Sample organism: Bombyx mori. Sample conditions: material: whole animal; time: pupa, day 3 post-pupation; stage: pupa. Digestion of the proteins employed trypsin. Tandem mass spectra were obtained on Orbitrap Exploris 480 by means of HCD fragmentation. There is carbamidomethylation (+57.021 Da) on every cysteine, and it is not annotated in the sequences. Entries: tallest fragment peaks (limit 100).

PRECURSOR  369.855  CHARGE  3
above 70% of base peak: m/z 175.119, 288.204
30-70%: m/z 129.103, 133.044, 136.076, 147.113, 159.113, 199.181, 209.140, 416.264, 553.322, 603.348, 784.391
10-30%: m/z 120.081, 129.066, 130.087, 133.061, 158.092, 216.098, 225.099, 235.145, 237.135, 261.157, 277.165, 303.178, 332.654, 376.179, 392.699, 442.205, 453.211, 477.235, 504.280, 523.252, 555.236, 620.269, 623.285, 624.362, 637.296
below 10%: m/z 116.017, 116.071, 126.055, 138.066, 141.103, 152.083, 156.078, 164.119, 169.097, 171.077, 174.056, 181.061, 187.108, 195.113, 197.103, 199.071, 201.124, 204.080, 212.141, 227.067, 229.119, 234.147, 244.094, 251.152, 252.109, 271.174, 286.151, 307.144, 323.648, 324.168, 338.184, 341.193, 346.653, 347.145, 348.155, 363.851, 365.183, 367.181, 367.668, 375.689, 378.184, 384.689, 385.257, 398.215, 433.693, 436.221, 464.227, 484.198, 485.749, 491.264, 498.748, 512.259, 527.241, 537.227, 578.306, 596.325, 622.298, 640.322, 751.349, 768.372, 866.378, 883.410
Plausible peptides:
1. HSVCAHLQR, 99%
Elemental formula: C45H74N18O13S
Bond coverage: 8 of 8
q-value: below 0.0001
Order not fixed by the main ion series: none
Peak annotations: y1 = 175.119, y3 = 416.264, y6 = 784.391, immonium C(cam) = 133.044, y4 = 553.322, y2 = 303.178, y5 = 624.362, y4++ = 277.165, y6++ = 392.699, b2 = 225.099, y8-NH3++ = 477.235, b5 = 555.236, y1-NH3 = 158.092, y8++ = 485.749, p-H2O+++ = 363.851, b4 = 484.198, b3 = 324.168, a5 = 527.241, y2-NH3 = 286.151, a2 = 197.103, b5-H2O = 537.227, b6++ = 346.653
Likely co-fragmented peptide: LIDQQNHNK/3 at m/z 370.53, with y1 = 147.113, y2 = 261.157, y3 = 398.215, y4 = 512.259, y5 = 640.322, y6 = 768.372, y7 = 883.410